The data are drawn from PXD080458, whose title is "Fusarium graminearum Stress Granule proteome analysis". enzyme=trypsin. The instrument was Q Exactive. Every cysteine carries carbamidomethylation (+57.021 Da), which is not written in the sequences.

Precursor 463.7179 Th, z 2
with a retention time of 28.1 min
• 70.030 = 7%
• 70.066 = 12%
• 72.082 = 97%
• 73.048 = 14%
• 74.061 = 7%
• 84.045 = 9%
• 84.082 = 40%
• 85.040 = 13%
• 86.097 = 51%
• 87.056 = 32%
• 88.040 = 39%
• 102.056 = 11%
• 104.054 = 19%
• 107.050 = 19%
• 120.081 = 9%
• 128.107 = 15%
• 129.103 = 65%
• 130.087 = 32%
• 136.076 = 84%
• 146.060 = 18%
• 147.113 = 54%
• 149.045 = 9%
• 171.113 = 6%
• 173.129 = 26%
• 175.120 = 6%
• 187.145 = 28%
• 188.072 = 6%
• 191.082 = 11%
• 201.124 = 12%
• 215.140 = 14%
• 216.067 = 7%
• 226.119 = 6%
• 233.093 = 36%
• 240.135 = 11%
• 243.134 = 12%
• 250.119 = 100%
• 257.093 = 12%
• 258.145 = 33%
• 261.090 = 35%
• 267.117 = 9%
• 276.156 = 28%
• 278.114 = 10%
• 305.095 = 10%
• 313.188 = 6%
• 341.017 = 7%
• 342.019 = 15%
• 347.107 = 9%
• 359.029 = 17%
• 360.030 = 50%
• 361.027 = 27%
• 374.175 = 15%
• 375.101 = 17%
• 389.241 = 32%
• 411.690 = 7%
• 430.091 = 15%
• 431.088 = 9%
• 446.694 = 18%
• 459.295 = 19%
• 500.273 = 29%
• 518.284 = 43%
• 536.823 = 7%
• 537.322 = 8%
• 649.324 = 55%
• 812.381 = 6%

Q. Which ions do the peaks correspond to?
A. 147.113 -> y1, 276.156 -> y2, 389.241 -> y3, 518.284 -> y4, 649.324 -> y5, 812.381 -> y6, 278.114 -> b2, 129.103 -> y1-H2O, 130.087 -> y1-NH3, 258.145 -> y2-H2O, 500.273 -> y4-H2O, 261.090 -> b2-NH3, 87.056 -> a1, 250.119 -> a2, 215.140 -> int EL-CO, 243.134 -> int EL, 374.175 -> int MEL, 84.045 -> E-H2O immonium, 84.082 -> K-NH3 immonium, 86.097 -> L/I immonium, 102.056 -> E immonium, 104.054 -> M immonium, 136.076 -> Y immonium

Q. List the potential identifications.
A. NYMELEK, 99%